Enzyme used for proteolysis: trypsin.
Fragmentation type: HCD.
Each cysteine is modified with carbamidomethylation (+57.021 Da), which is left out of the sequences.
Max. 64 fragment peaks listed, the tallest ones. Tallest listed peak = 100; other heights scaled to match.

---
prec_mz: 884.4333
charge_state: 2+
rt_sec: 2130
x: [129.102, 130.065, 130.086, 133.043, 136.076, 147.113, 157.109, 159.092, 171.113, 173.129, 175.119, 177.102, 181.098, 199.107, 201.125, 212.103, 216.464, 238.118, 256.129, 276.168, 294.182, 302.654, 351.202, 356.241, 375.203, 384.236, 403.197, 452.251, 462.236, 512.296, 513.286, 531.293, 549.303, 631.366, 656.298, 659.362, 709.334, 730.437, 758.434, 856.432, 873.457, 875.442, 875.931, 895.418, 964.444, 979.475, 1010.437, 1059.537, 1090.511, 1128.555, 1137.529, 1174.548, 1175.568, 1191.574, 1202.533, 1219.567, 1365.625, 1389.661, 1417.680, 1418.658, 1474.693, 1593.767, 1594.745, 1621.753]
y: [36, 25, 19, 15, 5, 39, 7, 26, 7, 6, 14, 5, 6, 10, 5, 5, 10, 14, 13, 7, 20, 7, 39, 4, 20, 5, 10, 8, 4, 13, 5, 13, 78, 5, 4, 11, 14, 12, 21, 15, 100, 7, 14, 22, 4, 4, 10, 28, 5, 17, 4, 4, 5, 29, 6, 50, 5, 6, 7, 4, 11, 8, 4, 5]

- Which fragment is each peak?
  147.113 y_1, 294.182 y_2, 351.202 y_3, 452.251 y_4, 549.303 y_5, 709.334 y_6, 895.418 y_7, 1010.437 y_8, 384.236 b_3, 512.296 b_4, 659.362 b_5, 758.434 b_6, 873.457 b_7, 1059.537 b_8, 1219.567 b_9, 1417.680 b_11, 1474.693 b_12, 1621.753 b_13, 129.102 y_1-H2O, 130.086 y_1-NH3, 531.293 y_5-H2O, 1594.745 y_13-NH3, 856.432 b_7-NH3, 1202.533 b_9-NH3, 356.241 a_3, 631.366 a_5, 730.437 a_6, 1191.574 a_9, 1593.767 a_13, 875.931 parent-NH3²⁺, 171.113 int(PT-CO), 181.098 int(PT-H2O), 199.107 int(PT), 238.118 int(PTG-H2O), 256.129 int(PTG), 375.203 int(QFV), 403.197 int(PTGF), 133.043 Imm-C(cam), 159.092 Imm-W

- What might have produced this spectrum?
  RNIQFVDWCPTGFK (confidence 0.99)

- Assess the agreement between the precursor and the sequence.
  By calculation the m/z is 884.4354, which means an error of -2.4 ppm.

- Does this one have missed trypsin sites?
  1 skipped, after R1.